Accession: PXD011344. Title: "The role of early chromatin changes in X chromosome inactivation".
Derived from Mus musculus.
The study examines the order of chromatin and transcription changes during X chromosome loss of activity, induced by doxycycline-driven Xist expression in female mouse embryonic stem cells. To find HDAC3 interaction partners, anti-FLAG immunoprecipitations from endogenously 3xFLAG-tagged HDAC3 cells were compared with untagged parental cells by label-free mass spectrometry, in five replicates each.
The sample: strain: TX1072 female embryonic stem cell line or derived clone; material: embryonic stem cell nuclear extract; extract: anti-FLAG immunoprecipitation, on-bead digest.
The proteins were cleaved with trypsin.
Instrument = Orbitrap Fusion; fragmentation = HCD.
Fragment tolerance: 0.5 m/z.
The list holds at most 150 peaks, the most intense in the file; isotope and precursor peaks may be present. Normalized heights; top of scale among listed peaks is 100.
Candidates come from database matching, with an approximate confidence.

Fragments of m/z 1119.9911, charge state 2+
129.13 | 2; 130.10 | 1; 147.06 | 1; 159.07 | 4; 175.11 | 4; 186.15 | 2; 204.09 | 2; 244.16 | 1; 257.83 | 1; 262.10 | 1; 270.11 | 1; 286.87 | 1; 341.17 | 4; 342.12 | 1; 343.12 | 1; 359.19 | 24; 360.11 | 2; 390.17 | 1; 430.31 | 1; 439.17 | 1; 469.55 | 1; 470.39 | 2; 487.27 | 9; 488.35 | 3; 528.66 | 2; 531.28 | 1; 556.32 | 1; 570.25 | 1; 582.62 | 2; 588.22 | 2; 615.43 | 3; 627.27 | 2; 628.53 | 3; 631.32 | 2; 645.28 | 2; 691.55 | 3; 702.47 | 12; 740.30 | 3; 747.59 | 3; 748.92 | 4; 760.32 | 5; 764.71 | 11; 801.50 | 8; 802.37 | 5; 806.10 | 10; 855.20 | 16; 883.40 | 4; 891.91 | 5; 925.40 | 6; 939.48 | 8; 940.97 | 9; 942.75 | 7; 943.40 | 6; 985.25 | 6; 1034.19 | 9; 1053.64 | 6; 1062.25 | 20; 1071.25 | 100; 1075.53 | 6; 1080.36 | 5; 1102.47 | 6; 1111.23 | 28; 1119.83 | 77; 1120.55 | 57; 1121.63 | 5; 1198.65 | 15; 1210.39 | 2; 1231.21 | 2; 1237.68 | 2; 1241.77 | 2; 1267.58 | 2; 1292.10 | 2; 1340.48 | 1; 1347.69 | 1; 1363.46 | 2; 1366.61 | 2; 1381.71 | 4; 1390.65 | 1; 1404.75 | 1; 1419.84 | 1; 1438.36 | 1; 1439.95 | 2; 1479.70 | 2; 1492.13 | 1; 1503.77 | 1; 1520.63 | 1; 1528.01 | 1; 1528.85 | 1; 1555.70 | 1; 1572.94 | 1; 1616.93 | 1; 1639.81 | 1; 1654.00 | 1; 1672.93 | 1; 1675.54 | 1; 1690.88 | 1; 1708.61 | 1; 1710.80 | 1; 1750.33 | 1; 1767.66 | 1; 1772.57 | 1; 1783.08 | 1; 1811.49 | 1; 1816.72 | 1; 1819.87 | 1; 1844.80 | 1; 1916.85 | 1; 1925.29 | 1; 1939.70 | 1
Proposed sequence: ATWGDGGDNS(ph)PSNVVSKQPSR (98%)
Formula: C89H140N29O37P
Error: -1.2 ppm
Matched intensity: 48%
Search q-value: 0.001
Species: Mus musculus
Measured neutral mass: 2237.968 Da
Residues the ladder does not order: A1-T2, W3-D5, G6-D8, N9-S10, P11-V14, Q18-S20
Fragment ions: 175.11 -> y1, 487.27 -> y4, 615.43 -> y5, 702.47 -> y6, 801.50 -> y7, 1198.65 -> y11, 740.30 -> y13 2+, 855.20 -> y16 2+, 1034.19 -> y19 2+, 760.32 -> b8, 1267.58 -> y12-H3PO4, 1381.71 -> y13-H3PO4, 691.55 -> y13-H3PO4 2+, 748.92 -> y14-H3PO4 2+, 806.10 -> y16-H3PO4 2+, 985.25 -> y19-H3PO4 2+, 1075.53 -> y20-H2O 2+, 943.40 -> b10-H3PO4, 1340.48 -> b14-H3PO4, 359.19 -> b3 or y3, 1071.25 -> p-H3PO4 2+, 1111.23 -> p-H2O 2+, 159.07 -> Imm-W, 488.35 -> y4 M+1, 802.37 -> y7 M+1